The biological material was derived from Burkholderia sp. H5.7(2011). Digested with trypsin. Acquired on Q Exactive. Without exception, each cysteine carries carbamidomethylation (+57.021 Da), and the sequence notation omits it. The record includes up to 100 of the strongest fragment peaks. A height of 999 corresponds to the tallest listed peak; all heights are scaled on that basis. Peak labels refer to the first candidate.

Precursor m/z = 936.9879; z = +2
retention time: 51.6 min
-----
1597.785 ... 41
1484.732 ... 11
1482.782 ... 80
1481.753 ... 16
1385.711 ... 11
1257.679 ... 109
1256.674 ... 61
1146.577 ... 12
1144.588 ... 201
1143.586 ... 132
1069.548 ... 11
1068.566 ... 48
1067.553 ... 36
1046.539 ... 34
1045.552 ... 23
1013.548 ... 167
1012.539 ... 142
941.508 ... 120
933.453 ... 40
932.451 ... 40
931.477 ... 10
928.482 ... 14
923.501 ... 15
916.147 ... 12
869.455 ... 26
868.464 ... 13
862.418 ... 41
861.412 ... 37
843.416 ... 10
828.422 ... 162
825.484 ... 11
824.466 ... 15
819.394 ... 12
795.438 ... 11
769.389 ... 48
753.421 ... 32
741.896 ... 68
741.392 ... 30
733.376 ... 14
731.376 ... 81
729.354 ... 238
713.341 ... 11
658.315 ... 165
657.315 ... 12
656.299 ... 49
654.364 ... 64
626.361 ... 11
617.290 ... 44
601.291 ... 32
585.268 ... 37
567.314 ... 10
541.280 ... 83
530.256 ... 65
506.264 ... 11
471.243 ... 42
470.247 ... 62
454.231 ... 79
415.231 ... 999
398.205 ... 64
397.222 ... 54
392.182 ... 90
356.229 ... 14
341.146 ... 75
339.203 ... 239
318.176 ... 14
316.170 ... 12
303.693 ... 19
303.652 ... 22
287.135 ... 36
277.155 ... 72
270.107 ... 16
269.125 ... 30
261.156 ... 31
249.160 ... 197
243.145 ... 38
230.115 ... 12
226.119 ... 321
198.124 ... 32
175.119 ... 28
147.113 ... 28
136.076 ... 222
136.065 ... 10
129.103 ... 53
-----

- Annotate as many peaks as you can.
  129.103	y1-18
136.076	immonium Y
147.113	y1
198.124	int. PQ-28
226.119	int. PQ
243.145	y2-18
249.160	a2
261.156	y2
269.125	int. PGN
270.107	int. DPG
277.155	b2
316.170	int. LMA
318.176	y3
339.203	int. PQL
341.146	int. DPQ
392.182	b3
397.222	y4-18
398.205	y4-17
415.231	y4
454.231	int. LDPQ
470.247	int. PQLM
530.256	y5
541.280	int. PQLMA
601.291	y6
617.290	b5
654.364	int. PQLMAL
658.315	y7
713.341	b6-17
729.354	y8
741.392	y15^2
828.422	y9
843.416	b7-18
861.412	b7
923.501	y10-18
928.482	precursor-17^2
932.451	b8
933.453	b8 13C
941.508	y10
1012.539	y11
1013.548	y11 13C
1045.552	b9
1143.586	y12
1144.588	b10
1256.674	y13
1481.753	y15

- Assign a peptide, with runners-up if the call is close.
  YLDPQLMALVAGADPGNK
Estimated confidence: firm, 99%
Lower-ranked matches: none

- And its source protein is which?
  Putrescine-binding periplasmic protein (VL15_32510, A0A0J5WEB8, Burkholderia cepacia), residues 108 to 125 (other genes whose proteins hold it: 11).

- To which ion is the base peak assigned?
  m/z 415.231: y4, the last 4 residues (PGNK), charge 1+.